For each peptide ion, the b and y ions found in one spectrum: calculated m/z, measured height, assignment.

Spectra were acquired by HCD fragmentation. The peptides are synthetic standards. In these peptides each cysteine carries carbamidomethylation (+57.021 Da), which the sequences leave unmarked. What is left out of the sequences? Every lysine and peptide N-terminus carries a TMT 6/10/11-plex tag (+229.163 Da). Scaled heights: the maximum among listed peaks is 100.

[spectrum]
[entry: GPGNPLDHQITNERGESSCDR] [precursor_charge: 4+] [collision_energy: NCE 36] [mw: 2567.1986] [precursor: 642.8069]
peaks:
1007.456 (7) y17++
958.929 (7) y16++
902.387 (49) y15++
880.473 (33) b7+
844.874 (47) y14++
810.305 (8) y7+
798.703 (5) b20+++
776.344 (51) y13++
765.446 (9) b6+
761.345 (4) y20+++
712.315 (44) y12++
671.973 (12) y17+++
655.773 (18) y11++
624.241 (5) y5+
605.249 (2) y10++
601.927 (5) y15+++
573.299 (13) b9++
563.585 (19) y14+++
555.309 (100) b4+
548.228 (2) y9++
509.269 (11) b8++
483.707 (6) y8++
475.213 (1) y12+++
441.266 (11) b3+
287.192 (5) b1+
175.119 (23) y1+

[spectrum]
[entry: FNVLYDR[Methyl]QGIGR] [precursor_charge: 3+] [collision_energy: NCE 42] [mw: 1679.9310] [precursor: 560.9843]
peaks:
981.524 (8) b6+
866.497 (4) b5+
753.917 (7) b11++
703.434 (24) b4+
700.421 (3) y6+
668.864 (5) b9++
652.857 (7) y11++
590.350 (73) b3+
576.324 (6) b7++
546.301 (4) y9++
530.305 (28) y5+
491.282 (100) b2+
408.228 (5) y7++
402.246 (34) y4+
377.239 (33) b1+
350.714 (57) y6++
345.224 (5) y3+
232.140 (16) y2+
175.119 (53) y1+

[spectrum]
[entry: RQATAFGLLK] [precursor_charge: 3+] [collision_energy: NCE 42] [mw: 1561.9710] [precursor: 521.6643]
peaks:
1187.710 (1) b9+
1074.626 (5) b8+
961.542 (13) b7+
904.520 (3) b6+
877.571 (4) y6+
806.534 (7) y5+
757.452 (10) b5+
686.415 (7) b4+
659.465 (31) y4+
602.444 (11) y3+
594.359 (2) b9++
585.367 (2) b3+
537.817 (10) b8++
514.330 (2) b2+
489.360 (73) y2+
481.274 (40) b7++
452.764 (16) b6++
386.271 (12) b1+
379.230 (25) b5++
376.276 (100) y1+
343.711 (26) b4++
293.187 (6) b3++
257.669 (6) b2++
245.184 (1) y2++
193.639 (6) b1++

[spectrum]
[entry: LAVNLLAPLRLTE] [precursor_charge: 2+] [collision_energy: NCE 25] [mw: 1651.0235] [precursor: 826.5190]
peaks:
1309.784 (35) y12+
1139.678 (28) y10+
1025.635 (17) y9+
924.608 (100) b7+
912.551 (49) y8+
853.571 (81) b6+
799.467 (53) y7+
752.992 (99) b12++
740.487 (55) b5+
728.430 (75) y6+
702.469 (42) b11++
645.927 (55) b10++
627.403 (34) b4+
513.360 (61) b3+
414.291 (42) b2+
343.254 (59) b1+

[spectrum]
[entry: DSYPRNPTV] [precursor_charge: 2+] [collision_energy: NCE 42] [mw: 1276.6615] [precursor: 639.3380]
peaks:
962.489 (1) b6+
933.479 (48) y8+
848.446 (3) b5+
846.447 (5) y7+
692.345 (6) b4+
683.383 (17) y6+
595.292 (100) b3+
586.331 (2) y5+
580.799 (8) b8++
530.275 (3) b7++
481.748 (25) b6++
467.243 (1) y8++
432.229 (52) b2+
430.230 (8) y4+
424.727 (71) b5++
345.197 (57) b1+
316.187 (31) y3+
219.134 (20) y2+
118.086 (2) y1+

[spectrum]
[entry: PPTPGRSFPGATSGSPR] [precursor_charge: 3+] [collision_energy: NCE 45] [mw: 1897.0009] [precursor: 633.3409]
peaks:
1063.517 (22) y11+
976.485 (14) y10+
862.452 (7) b16++
829.416 (76) y9+
786.400 (17) y16++
770.409 (14) b14++
732.363 (29) y8+
687.350 (10) y14++
679.398 (7) b5+
675.342 (10) y7+
612.340 (13) b10++
604.305 (16) y6+
535.303 (4) b8++
525.323 (55) b3+
503.257 (20) y5+
461.769 (5) b7++
424.276 (4) b2+
418.253 (8) b6++
416.225 (12) y4+
415.212 (6) y9++
359.204 (9) y3+
327.223 (10) b1+
272.172 (30) y2+
252.132 (6) y5++
175.119 (100) y1+

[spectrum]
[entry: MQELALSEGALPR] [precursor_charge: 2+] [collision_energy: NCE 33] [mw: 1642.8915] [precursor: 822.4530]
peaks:
1372.734 (20) b11+
1283.695 (70) y12+
1259.650 (66) b10+
1155.637 (47) y11+
1131.592 (17) b8+
1026.594 (69) y10+
1002.549 (22) b7+
915.517 (51) b6+
913.510 (59) y9+
802.433 (57) b5+
731.396 (42) b4+
729.389 (41) y7+
642.357 (18) y6+
618.312 (74) b3+
513.314 (100) y5+
489.269 (22) b2+
361.211 (63) b1+
272.172 (22) y2+
175.119 (50) y1+

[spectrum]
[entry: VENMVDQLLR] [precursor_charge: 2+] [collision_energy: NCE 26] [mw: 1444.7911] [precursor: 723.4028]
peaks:
1271.687 (22) b9+
1158.603 (9) b8+
1117.567 (19) y9+
1045.519 (11) b7+
988.524 (15) y8+
917.460 (95) b6+
874.482 (4) y7+
802.433 (9) b5+
743.441 (4) y6+
703.365 (8) b4+
644.373 (4) y5+
572.324 (5) b3+
529.346 (100) y4+
458.281 (14) b2+
329.239 (18) b1+
175.119 (25) y1+

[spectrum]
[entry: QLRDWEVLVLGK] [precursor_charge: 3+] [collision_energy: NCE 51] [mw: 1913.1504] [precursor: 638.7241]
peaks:
1269.715 (5) b8+
1156.631 (13) b7+
1057.563 (43) b6+
928.520 (9) b5+
758.534 (9) y5+
742.441 (22) b4+
645.450 (24) y4+
635.361 (5) b8++
627.414 (9) b3+
578.819 (15) b7++
546.381 (56) y3+
529.285 (92) b6++
471.313 (38) b2+
464.764 (9) b5++
433.297 (100) y2+
376.276 (54) y1+
371.724 (72) b4++
358.229 (84) b1+
314.211 (23) b3++

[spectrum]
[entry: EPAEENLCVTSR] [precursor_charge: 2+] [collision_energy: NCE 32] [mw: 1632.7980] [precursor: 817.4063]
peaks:
1459.694 (3) b11+
1372.662 (1) b10+
1275.600 (58) y11+
1271.614 (3) b9+
1178.547 (3) y10+
1172.546 (5) b8+
1107.510 (4) y9+
1012.515 (8) b7+
978.467 (8) y8+
899.431 (10) b6+
849.425 (10) y7+
785.388 (8) b5+
735.382 (3) y6+
656.345 (10) b4+
638.304 (8) y11++
622.298 (4) y5+
527.303 (5) b3+
462.267 (3) y4+
456.266 (3) b2+
363.199 (4) y3+
359.213 (100) b1+
262.151 (3) y2+
175.119 (12) y1+

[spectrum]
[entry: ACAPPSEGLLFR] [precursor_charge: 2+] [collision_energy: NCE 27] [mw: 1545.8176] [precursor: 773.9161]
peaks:
1372.713 (11) b11+
1246.625 (18) y11+
1225.645 (8) b10+
1112.561 (8) b9+
1086.594 (10) y10+
1015.557 (63) y9+
999.477 (11) b8+
942.455 (17) b7+
629.328 (5) b4+
605.377 (42) y5+
532.275 (100) b3+
508.282 (7) y9++
461.238 (37) b2+
322.187 (6) y2+
301.207 (43) b1+
175.119 (40) y1+

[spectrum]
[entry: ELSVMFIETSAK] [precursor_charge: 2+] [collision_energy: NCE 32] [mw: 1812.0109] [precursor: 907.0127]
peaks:
1454.813 (40) y11+
1437.750 (10) b11+
1366.713 (8) b10+
1341.729 (54) y10+
1279.681 (18) b9+
1254.697 (30) y9+
1178.633 (48) b8+
1155.628 (94) y8+
1049.590 (54) b7+
1024.588 (81) y7+
936.506 (83) b6+
877.519 (69) y6+
789.438 (100) b5+
764.435 (81) y5+
658.397 (91) b4+
635.393 (76) y4+
559.329 (84) b3+
534.345 (49) y3+
472.297 (70) b2+
447.313 (36) y2+
376.276 (79) y1+
359.213 (84) b1+